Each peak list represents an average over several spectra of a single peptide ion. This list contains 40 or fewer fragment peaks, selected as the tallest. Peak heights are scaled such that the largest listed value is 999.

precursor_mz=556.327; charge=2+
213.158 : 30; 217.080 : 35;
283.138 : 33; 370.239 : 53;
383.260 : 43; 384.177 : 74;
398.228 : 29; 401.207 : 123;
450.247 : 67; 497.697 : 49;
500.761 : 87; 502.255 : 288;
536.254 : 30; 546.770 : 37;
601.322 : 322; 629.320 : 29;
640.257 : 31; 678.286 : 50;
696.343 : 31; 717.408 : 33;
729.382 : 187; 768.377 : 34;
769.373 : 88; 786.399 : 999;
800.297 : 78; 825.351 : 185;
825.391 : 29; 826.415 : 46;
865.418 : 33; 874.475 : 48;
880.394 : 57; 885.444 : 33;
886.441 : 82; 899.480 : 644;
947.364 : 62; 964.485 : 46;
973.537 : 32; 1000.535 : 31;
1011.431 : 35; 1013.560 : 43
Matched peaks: y3 401.207, y4 502.255, y5 601.322, y6 729.382, y7 786.399, y8 899.480, y8(2+) 450.247, b2 213.158, b4 383.260, y3-NH3 384.177, y7-H2O 768.377, y7-NH3 769.373
Suggested sequence: VLIGQVTPER (prob. 0.99)
Chemical formula: C49H86N14O15
Share of listed intensity explained: 68%
Bonds covered: 6 of 9

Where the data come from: The sample analysed here came from Zea mays. Fragmentation used: CID.